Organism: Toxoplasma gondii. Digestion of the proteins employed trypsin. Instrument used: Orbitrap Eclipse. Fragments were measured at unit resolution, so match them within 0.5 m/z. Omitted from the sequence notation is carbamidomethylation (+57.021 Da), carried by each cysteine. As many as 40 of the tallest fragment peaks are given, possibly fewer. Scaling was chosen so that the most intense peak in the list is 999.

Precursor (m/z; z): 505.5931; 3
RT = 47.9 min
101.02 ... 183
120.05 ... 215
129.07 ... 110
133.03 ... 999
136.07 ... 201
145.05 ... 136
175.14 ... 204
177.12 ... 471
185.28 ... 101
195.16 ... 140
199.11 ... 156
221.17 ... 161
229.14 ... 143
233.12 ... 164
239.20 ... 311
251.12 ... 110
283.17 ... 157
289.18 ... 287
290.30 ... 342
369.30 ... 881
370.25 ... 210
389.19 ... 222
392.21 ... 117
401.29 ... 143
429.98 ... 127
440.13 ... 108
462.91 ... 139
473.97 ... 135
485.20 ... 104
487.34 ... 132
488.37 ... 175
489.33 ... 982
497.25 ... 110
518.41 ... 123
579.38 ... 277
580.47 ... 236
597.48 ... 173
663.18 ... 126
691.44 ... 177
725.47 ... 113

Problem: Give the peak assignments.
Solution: 369.30 y(3); 579.38 y(5)-H2O; 389.19 b(3); 120.05 a(1); 370.25 y(3) isotope; 175.14 y(1); 691.44 b(6); 597.48 y(5); 725.47 y(6); 185.28 y(3)++

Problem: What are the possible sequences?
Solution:
* M[+15.9949]QLSTNVQLDPPR | secure, 99%

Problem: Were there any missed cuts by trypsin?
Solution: Zero.